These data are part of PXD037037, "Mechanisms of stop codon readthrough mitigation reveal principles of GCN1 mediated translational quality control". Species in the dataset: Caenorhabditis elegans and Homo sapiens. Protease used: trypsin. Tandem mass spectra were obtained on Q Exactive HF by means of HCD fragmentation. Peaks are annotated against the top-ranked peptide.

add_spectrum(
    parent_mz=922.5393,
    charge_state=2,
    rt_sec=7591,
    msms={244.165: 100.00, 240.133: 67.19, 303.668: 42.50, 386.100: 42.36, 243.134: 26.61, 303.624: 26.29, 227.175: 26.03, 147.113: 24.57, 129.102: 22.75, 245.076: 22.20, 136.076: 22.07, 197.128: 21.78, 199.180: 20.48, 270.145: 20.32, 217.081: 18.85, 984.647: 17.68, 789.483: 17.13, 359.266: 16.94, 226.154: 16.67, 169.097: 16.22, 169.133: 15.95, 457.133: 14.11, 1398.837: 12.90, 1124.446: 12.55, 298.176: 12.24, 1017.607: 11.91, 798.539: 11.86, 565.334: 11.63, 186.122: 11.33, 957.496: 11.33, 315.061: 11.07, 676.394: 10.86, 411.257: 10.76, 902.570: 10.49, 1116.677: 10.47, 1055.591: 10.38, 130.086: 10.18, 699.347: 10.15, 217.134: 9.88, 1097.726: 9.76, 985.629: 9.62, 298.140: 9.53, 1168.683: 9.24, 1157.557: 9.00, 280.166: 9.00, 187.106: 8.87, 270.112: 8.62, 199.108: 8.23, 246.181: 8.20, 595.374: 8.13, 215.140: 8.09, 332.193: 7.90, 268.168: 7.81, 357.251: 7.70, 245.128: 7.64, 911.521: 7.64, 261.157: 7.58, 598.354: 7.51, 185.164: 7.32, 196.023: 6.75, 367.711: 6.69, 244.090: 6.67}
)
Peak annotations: y1-H2O+ 129.102, y1-NH3+ 130.086, imm(Y) 136.076, y1+ 147.113, a2+ 199.180, y2-H2O+ 226.154, b2+ 227.175, y2+ 244.165, y3+ 357.251, b5+ 676.394, b6+ 789.483, b7+ 902.570, b8+ 1017.607, y9+ 1055.591, b9+ 1116.677, y10+ 1168.683
Proposed sequence: ILYTK(cam)ILDVLEEIPK
ID confidence: 0.70
Not ruled out: none
Precursor neutral mass: 1843.064 Da